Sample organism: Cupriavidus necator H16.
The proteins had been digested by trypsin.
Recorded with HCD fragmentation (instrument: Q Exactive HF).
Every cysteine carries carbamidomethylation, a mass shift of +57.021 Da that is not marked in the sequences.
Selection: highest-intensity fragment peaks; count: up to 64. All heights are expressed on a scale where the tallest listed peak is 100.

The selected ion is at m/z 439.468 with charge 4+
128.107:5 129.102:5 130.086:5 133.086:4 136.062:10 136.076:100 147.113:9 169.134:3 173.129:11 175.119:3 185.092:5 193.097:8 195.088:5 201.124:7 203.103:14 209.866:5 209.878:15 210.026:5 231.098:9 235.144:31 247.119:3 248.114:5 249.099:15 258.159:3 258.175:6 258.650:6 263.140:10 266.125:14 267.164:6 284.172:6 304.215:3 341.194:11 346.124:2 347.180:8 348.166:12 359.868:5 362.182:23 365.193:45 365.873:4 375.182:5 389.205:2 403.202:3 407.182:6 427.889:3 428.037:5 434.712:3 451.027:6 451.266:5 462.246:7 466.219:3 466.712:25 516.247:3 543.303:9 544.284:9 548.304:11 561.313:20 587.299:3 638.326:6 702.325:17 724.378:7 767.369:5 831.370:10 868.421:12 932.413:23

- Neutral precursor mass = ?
  Subtract 1.00728 from the m/z and multiply the result by 4: 1753.843 Da.

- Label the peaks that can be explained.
  147.113,y_1
284.172,y_2
341.194,y_3
587.299,y_5
702.325,y_6
831.370,y_7
932.413,y_8
466.712,y_8^2
516.247,y_9^2
266.125,b_2
365.193,b_3
462.246,b_4
561.313,b_5
724.378,b_6
129.102,y_1-18
130.086,y_1-17
638.326,y_6-64
767.369,y_7-64
407.182,y_7-18^2
868.421,y_8-64
434.712,y_8-64^2
248.114,b_2-18
249.099,b_2-17
347.180,b_3-18
348.166,b_3-17
543.303,b_5-18
544.284,b_5-17
173.129,internal-VT-28
195.088,internal-GH
201.124,internal-VT
203.103,internal-TE-28
231.098,internal-TE
235.144,internal-VY-28
263.140,internal-VY
346.124,internal-TEN(+0.98)
136.076,imm(Y)

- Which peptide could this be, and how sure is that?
  QHVPVYVTEN(+0.98)M(+15.99)VGHK (secure)